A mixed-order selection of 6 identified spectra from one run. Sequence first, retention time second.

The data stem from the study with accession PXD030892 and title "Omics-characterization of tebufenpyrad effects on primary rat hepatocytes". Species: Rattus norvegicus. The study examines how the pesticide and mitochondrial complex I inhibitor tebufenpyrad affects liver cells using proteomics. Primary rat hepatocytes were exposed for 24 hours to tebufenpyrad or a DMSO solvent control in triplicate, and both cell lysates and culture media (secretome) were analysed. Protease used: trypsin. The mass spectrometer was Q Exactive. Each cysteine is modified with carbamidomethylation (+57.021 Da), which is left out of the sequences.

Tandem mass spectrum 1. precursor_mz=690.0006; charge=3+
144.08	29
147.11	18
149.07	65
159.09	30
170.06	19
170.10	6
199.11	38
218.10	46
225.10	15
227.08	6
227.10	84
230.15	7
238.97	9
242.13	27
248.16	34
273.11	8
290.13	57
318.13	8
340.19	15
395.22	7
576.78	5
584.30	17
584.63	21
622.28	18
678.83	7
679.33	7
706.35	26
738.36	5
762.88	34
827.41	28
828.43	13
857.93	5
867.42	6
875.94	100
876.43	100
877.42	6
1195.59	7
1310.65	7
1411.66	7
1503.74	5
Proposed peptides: {"WMPEITDEERLCLFTK": 0.99}
Matched peaks: y1 = 147.11, immonium W = 159.09, y2-H2O = 230.15, y2 = 248.16, a2 = 290.13, b2 = 318.13, y3 = 395.22, y11++ = 706.35, y12++ = 762.88, y13++ = 827.41, y14-NH3++ = 867.42, y14++ = 875.94, y10 = 1310.65
Eluted at 60.0 min

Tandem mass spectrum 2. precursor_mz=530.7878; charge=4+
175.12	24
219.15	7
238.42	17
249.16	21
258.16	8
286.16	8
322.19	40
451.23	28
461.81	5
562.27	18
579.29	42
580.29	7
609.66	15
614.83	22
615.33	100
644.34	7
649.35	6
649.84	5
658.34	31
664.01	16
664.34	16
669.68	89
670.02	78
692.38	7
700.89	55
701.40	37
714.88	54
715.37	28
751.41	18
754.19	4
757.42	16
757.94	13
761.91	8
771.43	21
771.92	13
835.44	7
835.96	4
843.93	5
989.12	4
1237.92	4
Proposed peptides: {"LYGREPQLRDSLLQEFR": 0.99}
Matched peaks: y1 = 175.12, a2 = 249.16, y2 = 322.19, y3 = 451.23, y4-NH3 = 562.27, y4 = 579.29, b10++ = 614.83, y15+++ = 615.33, b16+++ = 649.35, b11-NH3++ = 649.84, b11++ = 658.34, y16+++ = 669.68, y5 = 692.38, b12++ = 714.88, y12++ = 751.41, b13++ = 771.43
Eluted at 49.8 min

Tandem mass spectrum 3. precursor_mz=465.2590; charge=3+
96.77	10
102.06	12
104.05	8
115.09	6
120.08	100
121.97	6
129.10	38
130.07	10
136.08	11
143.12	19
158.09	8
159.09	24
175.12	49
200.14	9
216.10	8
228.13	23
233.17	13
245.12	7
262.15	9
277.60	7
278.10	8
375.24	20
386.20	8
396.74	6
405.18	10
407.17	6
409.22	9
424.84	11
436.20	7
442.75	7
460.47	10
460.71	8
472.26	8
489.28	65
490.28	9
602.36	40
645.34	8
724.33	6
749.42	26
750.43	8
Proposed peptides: {"MKNTAVFINISR": 0.98}
Matched peaks: immonium M = 104.05, immonium F = 120.08, y1-NH3 = 158.09, y1 = 175.12, internal IN-CO = 200.14, internal NT = 216.10, internal IN = 228.13, y2-NH3 = 245.12, y2 = 262.15, y3 = 375.24, internal NTAV = 386.20, y4-NH3 = 472.26, y4 = 489.28, y5 = 602.36, b6 = 645.34, y6 = 749.42
Eluted at 39.1 min

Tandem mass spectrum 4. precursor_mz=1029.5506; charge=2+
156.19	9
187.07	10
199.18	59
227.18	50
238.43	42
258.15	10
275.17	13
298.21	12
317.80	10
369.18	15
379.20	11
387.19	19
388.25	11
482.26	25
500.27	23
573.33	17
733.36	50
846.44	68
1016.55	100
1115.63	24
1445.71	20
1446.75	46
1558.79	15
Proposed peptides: {"ILADSINSEVGILCNALQK": 0.99}
Matched peaks: internal AD = 187.07, a2 = 199.18, b2 = 227.18, y2-NH3 = 258.15, y2 = 275.17, b3 = 298.21, y3 = 388.25, b5-H2O = 482.26, b5 = 500.27, y5 = 573.33, y6 = 733.36, y7 = 846.44, y9 = 1016.55, y10 = 1115.63, y13 = 1445.71, y14 = 1558.79
Eluted at 65.1 min

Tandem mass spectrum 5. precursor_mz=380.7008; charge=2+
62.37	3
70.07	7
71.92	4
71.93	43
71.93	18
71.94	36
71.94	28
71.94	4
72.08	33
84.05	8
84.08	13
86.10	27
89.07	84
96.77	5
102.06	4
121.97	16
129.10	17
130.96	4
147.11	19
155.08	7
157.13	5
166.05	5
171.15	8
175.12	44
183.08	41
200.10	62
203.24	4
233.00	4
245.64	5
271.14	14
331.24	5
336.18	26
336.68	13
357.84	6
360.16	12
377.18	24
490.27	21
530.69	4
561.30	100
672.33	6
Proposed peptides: {"AQALSDR": 0.90}
Matched peaks: immonium Q-NH3 = 84.05, immonium L/I = 86.10, y1 = 175.12, b2-NH3 = 183.08, b2 = 200.10, y4++ = 245.64, b3 = 271.14, y6-H2O++ = 336.18, y3-NH3 = 360.16, y3 = 377.18, y4 = 490.27, y5 = 561.30, y6-NH3 = 672.33
Eluted at 3.1 min

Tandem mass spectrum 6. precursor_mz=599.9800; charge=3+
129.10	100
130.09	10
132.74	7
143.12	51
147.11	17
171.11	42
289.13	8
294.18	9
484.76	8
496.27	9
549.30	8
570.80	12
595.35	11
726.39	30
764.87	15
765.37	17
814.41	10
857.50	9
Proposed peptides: {"AVVKMEGDNKMVTTFK": 0.99}
Matched peaks: y1-H2O = 129.10, y1-NH3 = 130.09, a2 = 143.12, y1 = 147.11, b2 = 171.11, y2 = 294.18, y8++ = 484.76, y4 = 496.27, y10++ = 570.80, y5 = 595.35, y6 = 726.39, y13++ = 764.87, y13++ isotope = 765.37, y14++ = 814.41
Eluted at 32.7 min